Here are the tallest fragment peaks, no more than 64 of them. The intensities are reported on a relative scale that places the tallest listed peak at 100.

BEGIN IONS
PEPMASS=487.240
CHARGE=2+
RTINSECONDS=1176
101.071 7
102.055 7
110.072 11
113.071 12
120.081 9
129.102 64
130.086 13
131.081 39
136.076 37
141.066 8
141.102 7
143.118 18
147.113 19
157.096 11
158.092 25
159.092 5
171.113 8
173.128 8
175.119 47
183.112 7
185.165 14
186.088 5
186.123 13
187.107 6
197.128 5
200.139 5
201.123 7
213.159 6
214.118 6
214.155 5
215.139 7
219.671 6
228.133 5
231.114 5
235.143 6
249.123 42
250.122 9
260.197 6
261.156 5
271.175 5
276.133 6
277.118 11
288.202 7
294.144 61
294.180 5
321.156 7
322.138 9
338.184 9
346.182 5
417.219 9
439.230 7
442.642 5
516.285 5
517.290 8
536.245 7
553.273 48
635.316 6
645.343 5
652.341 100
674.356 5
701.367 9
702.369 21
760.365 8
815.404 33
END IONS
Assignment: [Carbamidomethyl]-TYVNTYR, 85%
Molecular formula: C43H64N12O14
Cleavages seen: 6 of 6
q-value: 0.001
Peak labels: 652.341 is y5; 294.144 is a2; 553.273 is y4; 175.119 is y1; 131.081 is a1; 136.076 is immonium Y; 815.404 is y6; 158.092 is y1-NH3; 186.123 is int. VN-CO; 322.138 is b2; 338.184 is y2; 439.230 is y3; 321.156 is y2-NH3; 536.245 is y4-NH3; 635.316 is y5-NH3; 214.118 is int. VN

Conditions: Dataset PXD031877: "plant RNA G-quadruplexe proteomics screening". Sample: Arabidopsis thaliana. Enzyme used for proteolysis: trypsin. Measured on Q Exactive HF-X.